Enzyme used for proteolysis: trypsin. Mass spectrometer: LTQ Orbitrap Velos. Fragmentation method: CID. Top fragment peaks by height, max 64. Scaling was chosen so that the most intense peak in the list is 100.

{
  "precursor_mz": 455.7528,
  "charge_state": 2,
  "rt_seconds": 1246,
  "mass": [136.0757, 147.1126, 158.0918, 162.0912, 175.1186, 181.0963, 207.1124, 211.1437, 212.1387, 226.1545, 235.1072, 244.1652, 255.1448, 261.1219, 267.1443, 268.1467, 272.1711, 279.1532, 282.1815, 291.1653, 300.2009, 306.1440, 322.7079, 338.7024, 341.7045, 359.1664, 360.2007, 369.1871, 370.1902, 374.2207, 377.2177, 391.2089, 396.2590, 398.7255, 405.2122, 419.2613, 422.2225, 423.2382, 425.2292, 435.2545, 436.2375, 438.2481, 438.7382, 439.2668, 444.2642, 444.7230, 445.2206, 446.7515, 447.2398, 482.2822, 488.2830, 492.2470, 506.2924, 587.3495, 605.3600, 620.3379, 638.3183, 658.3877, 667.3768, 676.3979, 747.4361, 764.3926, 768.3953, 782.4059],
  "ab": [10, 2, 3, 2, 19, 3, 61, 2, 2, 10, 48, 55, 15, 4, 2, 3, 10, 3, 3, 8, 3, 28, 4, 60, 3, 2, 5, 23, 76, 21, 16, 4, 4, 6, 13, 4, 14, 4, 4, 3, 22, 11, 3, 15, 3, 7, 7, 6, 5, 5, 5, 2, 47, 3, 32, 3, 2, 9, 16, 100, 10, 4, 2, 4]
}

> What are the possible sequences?
YAAVSKGSK
Estimated confidence: near certain

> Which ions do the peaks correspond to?
mz,ion
147.1126,y(1)
291.1653,y(3)
419.2613,y(4)
506.2924,y(5)
605.3600,y(6)
676.3979,y(7)
338.7024,y(7)^2+
747.4361,y(8)
374.2207,y(8)^2+
235.1072,b(2)
306.1440,b(3)
405.2122,b(4)
492.2470,b(5)
620.3379,b(6)
764.3926,b(8)
488.2830,y(5)-18
587.3495,y(6)-18
658.3877,y(7)-18
207.1124,a(2)
377.2177,a(4)
446.7515,prec-18^2+
447.2398,prec-17^2+
136.0757,immonium Y

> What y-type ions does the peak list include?
y1, y3, y4, y5, y6, y7 and y8.

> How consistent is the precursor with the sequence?
Against the calculated m/z of 455.7533, the error is -1.0 ppm.

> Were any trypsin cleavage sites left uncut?
Yes, 1; the enzyme did not cut after K6.

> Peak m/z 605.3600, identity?
The signal at m/z 605.3600 is annotated y(6): the last 6 residues (VSKGSK), charge 1+.